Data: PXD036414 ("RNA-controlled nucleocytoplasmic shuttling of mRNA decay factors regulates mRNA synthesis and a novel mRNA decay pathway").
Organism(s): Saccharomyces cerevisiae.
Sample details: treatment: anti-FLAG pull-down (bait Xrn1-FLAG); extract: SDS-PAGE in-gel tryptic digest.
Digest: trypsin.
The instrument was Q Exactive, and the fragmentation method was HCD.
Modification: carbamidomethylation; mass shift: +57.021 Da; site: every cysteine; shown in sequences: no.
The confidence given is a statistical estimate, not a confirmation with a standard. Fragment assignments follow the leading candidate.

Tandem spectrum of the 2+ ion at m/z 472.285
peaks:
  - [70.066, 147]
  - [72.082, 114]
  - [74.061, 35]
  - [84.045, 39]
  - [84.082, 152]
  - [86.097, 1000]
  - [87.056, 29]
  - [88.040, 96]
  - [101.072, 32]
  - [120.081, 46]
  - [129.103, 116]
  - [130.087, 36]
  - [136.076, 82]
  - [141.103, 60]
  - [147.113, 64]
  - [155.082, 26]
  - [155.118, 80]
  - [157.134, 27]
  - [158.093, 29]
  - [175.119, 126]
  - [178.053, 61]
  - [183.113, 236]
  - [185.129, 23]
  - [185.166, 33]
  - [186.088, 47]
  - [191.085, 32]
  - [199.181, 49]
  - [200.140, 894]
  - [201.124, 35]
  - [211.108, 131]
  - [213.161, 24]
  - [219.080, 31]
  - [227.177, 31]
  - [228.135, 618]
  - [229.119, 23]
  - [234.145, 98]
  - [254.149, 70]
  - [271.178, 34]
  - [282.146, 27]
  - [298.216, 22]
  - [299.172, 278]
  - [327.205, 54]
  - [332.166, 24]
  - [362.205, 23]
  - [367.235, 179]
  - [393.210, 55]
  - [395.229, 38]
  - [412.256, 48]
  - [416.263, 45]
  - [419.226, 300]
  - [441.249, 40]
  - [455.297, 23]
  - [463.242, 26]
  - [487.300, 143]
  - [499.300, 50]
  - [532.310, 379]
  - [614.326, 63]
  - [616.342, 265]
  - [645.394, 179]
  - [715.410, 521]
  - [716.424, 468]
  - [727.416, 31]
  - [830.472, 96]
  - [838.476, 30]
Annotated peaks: 86.097 = imm(L/I), 200.140 = a2, 228.135 = b2, 532.310 = y5, 419.226 = y4, 299.172 = b3, 645.394 = y6, 84.082 = imm(K-NH3), 211.108 = b2-NH3, 129.103 = y1-H2O, 234.145 = y2, 830.472 = y8, 147.113 = y1, 199.181 = int. LI-CO, 412.256 = b4, 186.088 = int. NA, 84.045 = imm(Q-NH3), 395.229 = b4-NH3, 130.087 = y1-NH3, 271.178 = a3, 101.072 = imm(Q), 227.177 = int. LI, 87.056 = imm(N), 158.093 = int. NA-CO, 282.146 = b3-NH3, 157.134 = int. AL-CO, 185.129 = int. AL, 362.205 = y3
ID: LNALIGQSK, near certain, 99%
PTMs: none
Explained intensity: 59%
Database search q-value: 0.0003
Order not shown by the fragments: none